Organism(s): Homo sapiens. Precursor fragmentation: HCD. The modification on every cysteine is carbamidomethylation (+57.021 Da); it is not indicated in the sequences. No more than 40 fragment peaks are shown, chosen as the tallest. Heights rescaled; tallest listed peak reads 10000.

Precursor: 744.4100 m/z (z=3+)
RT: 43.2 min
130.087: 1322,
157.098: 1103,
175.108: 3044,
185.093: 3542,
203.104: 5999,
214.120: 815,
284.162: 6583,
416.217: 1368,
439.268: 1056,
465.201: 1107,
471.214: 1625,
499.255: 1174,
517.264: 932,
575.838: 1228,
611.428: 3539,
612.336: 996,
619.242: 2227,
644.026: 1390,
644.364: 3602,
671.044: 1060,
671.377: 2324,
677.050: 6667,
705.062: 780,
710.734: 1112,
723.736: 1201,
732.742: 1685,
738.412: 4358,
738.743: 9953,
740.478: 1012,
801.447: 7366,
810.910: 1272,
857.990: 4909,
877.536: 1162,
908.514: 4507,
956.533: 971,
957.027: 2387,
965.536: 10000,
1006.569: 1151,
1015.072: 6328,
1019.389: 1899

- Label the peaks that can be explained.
  y5 = 611.428, y6 +E = 740.478, y7 +H = 877.536, y7 2+ = 439.268, y10 2+ +SSV = 575.838, y11 2+ +H = 644.364, y14 2+ +NSI = 801.447, y15 2+ +I = 857.990, y16 2+ +T = 908.514, y17 2+ +N = 965.536, y17 3+ = 644.026, y18 2+ +V = 1015.072, y18 3+ = 677.050, y19 3+ +T = 710.734, b2 +TT = 203.104, b4 +VN = 416.217, b5 +T = 517.264, b15 2+ = 810.910, y17-H2O 2+ = 956.533, y17-NH3 2+ = 957.027, b2-H2O = 185.093, b3-H2O = 284.162, b5-H2O = 499.255, b6-H2O = 612.336, a2 = 175.108, precursor-H2O 3+ = 738.412, precursor-NH3 3+ = 738.743, VN internal = 214.120

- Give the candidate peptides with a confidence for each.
  - TTVNTINSIHSSVHEPLLIR (90%)